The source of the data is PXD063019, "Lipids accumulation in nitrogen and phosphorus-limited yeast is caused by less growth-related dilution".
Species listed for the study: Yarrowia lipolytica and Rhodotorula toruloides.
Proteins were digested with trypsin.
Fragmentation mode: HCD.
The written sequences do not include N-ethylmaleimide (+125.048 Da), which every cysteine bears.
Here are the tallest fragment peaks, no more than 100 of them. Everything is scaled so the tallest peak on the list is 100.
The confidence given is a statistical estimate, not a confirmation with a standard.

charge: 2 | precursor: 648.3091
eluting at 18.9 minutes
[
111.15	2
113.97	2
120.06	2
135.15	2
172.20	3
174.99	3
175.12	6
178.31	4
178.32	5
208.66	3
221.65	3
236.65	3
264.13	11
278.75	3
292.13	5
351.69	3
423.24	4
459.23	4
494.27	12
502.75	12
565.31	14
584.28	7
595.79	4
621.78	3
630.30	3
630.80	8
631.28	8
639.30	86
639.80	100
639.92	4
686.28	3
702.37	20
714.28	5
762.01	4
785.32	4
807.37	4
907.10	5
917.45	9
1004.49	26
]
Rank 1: QYSSQHAATFR
Assignment confidence: 0.99
Modified residues: none | Calculated monoisotopic mass: 1294.6054 Da | Precursor mass error: -1.4 ppm | Intensity explained: 80% | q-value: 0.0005 | Neutral mass: 1294.604 Da
Peak annotations: 175.12 y1; 423.24 y3; 494.27 y4; 565.31 y5; 702.37 y6; 351.69 y6++; 917.45 y8; 459.23 y8++; 1004.49 y9; 502.75 y9++; 584.28 y10++; 292.13 b2; 714.28 b6-NH3; 785.32 b7-NH3; 264.13 a2; 639.30 prec-H2O++; 639.80 prec-NH3++